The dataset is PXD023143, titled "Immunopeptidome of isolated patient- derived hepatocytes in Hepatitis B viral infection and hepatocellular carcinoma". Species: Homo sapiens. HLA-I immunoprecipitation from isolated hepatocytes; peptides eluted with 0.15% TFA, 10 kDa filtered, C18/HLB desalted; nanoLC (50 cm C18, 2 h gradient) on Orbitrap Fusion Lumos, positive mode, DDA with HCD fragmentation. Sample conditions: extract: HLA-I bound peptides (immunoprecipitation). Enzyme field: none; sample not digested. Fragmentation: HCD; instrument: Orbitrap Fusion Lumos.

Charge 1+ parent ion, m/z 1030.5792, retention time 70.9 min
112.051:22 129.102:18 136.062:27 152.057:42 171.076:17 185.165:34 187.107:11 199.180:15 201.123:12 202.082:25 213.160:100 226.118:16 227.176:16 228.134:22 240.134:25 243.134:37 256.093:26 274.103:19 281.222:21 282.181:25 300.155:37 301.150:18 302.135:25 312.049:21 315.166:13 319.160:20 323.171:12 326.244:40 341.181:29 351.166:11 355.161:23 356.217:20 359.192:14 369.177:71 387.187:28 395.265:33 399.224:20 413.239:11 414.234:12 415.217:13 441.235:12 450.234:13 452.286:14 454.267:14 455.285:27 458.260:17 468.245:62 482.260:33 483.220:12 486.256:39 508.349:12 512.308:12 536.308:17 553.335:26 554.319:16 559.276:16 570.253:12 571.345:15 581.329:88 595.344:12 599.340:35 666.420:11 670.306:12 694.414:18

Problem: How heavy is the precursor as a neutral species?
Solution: It is 1029.572 Da, since (m/z − 1.00728) × 1 gives that value.

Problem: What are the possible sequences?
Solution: VLIEGSINSV
Probability: 99%

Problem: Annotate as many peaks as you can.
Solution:
mz,ion
319.160,y3
213.160,b2
326.244,b3
455.285,b4
512.308,b5
599.340,b6
187.107,y2-H2O
301.150,y3-H2O
414.234,y4-H2O
559.276,y6-NH3
581.329,b6-H2O
694.414,b7-H2O
185.165,a2
571.345,a6
256.093,int EGS-H2O
274.103,int EGS
300.155,int IEG
315.166,int SIN
356.217,int LIE
387.187,int IEGS
413.239,int LIEG

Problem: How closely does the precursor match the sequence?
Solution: Calculation gives m/z 1030.5779, hence an error of +1.3 ppm.

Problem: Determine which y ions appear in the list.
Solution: y3.

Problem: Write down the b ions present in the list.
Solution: b2, b3, b4, b5 and b6.

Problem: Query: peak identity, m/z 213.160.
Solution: m/z: 213.160 | Ion: b2 | Description: the first 2 residues (VL), charge 1+